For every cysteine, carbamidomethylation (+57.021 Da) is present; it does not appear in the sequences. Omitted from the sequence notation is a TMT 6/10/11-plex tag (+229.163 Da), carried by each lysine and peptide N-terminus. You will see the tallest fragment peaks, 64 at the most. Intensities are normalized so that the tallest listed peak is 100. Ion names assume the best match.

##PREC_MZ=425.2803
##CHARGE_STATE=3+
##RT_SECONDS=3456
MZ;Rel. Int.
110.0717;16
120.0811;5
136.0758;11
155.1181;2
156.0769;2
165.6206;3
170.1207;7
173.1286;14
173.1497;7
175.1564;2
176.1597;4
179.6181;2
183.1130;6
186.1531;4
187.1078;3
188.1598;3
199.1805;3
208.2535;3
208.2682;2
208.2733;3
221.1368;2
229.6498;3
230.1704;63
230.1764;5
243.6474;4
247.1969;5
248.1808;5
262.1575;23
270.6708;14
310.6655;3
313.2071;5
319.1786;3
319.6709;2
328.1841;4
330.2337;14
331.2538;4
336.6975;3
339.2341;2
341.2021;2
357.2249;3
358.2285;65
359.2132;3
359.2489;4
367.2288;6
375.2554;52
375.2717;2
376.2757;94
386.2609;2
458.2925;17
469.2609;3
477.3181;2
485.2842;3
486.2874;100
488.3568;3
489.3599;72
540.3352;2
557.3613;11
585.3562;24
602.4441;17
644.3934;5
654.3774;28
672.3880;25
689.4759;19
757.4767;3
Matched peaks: int(VS) 187.1078, intact tag 230.1704, a1 330.2337, b1 358.2285, y1-NH3 359.2489, y1 376.2757, y5-NH3 2+ 386.2609, a2 458.2925, b2-NH3 469.2609, b2 486.2874, y2 489.3599, a3 557.3613, b3 585.3562, y3 602.4441, a4 644.3934, b4-H2O 654.3774, b4 672.3880, y4 689.4759
Peptide call: QQVSLLK (confidence 0.99)
Molecular formula: C52[13C]8H106N12[15N]2O15 | Mass error: +1.5 ppm | Intensity explained: 68% | Backbone bonds with an ion: 6 of 6 | Taxon: Homo sapiens

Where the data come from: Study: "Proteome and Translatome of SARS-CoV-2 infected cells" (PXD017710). The sample was sourced from Homo sapiens. The sample: run type: fraction series; material: cells; fraction: 6. Enzymatic digestion was performed using trypsin. Fragmentation: HCD; instrument: Q Exactive HF.